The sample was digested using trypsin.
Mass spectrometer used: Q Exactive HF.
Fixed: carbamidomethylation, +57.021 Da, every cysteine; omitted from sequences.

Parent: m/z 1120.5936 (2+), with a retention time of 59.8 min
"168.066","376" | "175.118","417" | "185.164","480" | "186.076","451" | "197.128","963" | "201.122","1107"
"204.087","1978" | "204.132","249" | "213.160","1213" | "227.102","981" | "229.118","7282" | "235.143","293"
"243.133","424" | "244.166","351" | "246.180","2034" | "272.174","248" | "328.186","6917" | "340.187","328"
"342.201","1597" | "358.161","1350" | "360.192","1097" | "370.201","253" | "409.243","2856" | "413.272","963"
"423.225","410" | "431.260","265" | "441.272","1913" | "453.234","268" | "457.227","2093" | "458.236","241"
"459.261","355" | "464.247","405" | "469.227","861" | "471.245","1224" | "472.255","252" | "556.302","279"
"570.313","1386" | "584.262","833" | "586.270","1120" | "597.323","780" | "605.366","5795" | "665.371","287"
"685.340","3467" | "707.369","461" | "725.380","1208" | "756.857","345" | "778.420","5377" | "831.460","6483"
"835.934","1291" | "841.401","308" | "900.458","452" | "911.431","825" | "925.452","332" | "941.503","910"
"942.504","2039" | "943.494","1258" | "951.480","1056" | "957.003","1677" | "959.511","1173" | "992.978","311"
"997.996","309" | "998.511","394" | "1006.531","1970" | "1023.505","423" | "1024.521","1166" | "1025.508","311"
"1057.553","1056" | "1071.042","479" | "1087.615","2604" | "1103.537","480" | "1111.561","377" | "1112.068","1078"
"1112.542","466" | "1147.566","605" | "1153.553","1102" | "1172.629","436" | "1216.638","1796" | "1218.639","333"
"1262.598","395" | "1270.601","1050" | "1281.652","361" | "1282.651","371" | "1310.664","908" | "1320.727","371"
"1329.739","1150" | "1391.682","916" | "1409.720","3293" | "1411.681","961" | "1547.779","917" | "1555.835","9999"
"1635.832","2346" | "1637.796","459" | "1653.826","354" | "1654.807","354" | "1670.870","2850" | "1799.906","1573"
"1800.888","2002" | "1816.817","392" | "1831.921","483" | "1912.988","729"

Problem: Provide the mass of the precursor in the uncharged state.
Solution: Take the m/z, subtract 1.00728, multiply what remains by 2, and you get 2239.173 Da.

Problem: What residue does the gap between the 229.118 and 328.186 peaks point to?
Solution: Spacing 99.068 -> valine (V), residue mass 99.068.

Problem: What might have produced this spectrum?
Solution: VEVLEDPELEKQPEPVYVK (99%)

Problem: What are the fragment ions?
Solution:
246.180 y_2
409.243 y_3
605.366 y_5
831.460 y_7
959.511 y_8
1087.615 y_9
1216.638 y_10
1329.739 y_11
665.371 y_11++
1555.835 y_13
778.420 y_13++
1670.870 y_14
835.934 y_14++
1799.906 y_15
900.458 y_15++
1912.988 y_16
957.003 y_16++
1006.531 y_17++
1071.042 y_18++
229.118 b_2
328.186 b_3
441.272 b_4
570.313 b_5
685.340 b_6
911.431 b_8
1024.521 b_9
1153.553 b_10
1281.652 b_11
1409.720 b_12
1831.921 b_16
997.996 b_17++
941.503 y_8-H2O
942.504 y_8-NH3
1653.826 y_14-NH3
201.122 a_2
1112.068 p-NH3++
185.164 int(VL-CO)
197.128 int(PV)
213.160 int(VL)
227.102 int(PE)
243.133 int(LE)
340.187 int(PEL)
342.201 int(EVL)
358.161 int(LED)
360.192 int(PVY)
423.225 int(PEPV)
457.227 int(VLED)
459.261 int(PVYV)
469.227 int(PELE)
471.245 int(EVLE)
597.323 int(PELEK)
725.380 int(PELEKQ)
1282.651 b_11 isotope

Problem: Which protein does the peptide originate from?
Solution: Methanethiol oxidase (A0A7M7ISD1), residues 368 to 386; the same sequence is also encoded elsewhere (other genes: 6).